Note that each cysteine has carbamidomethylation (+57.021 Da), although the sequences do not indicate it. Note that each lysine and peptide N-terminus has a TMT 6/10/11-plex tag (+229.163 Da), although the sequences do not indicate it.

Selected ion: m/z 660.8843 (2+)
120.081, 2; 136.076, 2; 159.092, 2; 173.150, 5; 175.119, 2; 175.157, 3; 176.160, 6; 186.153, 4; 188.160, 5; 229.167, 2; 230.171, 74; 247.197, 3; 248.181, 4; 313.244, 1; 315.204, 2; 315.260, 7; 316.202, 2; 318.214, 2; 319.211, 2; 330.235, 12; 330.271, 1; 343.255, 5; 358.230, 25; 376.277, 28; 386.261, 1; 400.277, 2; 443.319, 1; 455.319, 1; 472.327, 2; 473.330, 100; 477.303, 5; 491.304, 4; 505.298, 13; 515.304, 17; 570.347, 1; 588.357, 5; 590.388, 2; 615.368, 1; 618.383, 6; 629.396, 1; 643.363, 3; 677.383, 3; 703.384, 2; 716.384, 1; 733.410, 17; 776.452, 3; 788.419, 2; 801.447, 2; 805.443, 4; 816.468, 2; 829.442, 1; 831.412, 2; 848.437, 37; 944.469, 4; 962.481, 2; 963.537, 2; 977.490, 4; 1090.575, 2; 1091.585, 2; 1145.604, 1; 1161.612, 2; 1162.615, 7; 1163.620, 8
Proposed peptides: {"QFLDDPK": "99%"}
Monoisotopic mass: 1319.7491 Da; Error: +3.7 ppm; Intensity explained: 71%; Observed mass: 1319.754 Da; Order taken from the database: none
Explained peaks:
376.277	y1
473.330	y2
588.357	y3
703.384	y4
816.468	y5
963.537	y6
358.230	b1
505.298	b2
618.383	b3
733.410	b4
848.437	b5
455.319	y2-H2O
570.347	y3-H2O
716.384	b4-NH3
831.412	b5-NH3
330.235	a1
477.303	a2
590.388	a3
120.081	immonium F
230.171	intact tag

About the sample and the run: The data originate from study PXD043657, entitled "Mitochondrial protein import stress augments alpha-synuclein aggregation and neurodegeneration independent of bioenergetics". The sample material stems from Mus musculus. The sample: material: spinal cord, Triton X-100 insoluble fraction; extract: 0.5% Triton X-100 insoluble fraction. Protease: trypsin. The spectra were recorded on Orbitrap Fusion Lumos.